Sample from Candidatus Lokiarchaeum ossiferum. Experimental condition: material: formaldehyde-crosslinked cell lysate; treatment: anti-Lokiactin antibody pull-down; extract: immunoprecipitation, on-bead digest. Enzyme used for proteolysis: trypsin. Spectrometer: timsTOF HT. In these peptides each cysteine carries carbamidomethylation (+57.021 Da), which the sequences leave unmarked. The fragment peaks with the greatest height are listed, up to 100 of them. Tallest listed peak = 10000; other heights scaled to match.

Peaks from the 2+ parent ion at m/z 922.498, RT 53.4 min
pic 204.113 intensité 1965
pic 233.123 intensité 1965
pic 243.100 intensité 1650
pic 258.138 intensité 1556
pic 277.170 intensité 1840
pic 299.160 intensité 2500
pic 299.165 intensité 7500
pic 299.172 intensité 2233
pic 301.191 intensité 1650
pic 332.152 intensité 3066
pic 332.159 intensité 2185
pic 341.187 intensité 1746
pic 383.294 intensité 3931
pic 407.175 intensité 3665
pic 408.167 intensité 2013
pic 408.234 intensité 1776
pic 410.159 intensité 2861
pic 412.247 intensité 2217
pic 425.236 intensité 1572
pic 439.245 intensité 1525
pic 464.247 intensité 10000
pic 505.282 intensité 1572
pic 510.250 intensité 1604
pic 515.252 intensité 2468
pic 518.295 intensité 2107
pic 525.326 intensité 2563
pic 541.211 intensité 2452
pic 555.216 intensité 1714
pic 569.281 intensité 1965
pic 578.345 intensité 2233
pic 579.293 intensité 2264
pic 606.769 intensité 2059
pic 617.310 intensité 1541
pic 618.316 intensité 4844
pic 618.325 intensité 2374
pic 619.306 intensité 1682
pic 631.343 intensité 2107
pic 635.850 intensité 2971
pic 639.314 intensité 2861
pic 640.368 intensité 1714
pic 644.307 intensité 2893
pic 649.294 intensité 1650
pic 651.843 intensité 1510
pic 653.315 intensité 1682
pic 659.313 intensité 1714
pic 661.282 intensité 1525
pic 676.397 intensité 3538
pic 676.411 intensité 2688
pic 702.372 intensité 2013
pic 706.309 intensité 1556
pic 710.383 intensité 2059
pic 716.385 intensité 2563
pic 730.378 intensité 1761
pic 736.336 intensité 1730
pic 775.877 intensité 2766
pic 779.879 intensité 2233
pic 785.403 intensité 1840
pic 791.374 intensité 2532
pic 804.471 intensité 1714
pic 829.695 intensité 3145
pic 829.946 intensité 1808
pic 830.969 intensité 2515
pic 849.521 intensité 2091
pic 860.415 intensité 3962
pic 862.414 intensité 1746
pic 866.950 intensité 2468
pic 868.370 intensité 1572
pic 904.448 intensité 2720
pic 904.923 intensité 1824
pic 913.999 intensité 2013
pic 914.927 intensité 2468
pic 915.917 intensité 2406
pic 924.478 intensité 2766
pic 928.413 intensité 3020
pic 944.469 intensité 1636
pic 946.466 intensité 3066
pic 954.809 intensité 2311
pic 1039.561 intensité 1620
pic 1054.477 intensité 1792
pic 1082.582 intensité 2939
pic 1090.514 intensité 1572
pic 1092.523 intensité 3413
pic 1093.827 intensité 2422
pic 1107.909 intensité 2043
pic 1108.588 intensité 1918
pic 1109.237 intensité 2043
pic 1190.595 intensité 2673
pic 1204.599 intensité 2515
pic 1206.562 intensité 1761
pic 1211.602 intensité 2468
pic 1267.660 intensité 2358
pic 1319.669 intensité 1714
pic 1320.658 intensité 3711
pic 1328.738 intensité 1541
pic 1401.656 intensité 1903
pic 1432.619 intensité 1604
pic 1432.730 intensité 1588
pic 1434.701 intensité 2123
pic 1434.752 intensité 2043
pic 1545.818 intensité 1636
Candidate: NAIILDDNEVAVLYPGK
Match probability: 90%
Explained intensity: 14%
Protein: glutamine--fructose-6-phosphate transaminase (isomerizing) (NEF87_001824, A0ABY6HSU1)
Precursor neutral mass: 1842.981 Da
Stretches of unproven order: N1-A2, D7-A11, P15-K17
Ion assignments: 299.172 -> b3 | 301.191 -> y3 | 412.247 -> b4 | 464.247 -> y4 | 640.368 -> b6 | 676.397 -> y6 | 829.946 -> y15++ | 1204.599 -> y11 | 1267.660 -> b12 | 1319.669 -> y12 | 1432.730 -> y13 | 1545.818 -> y14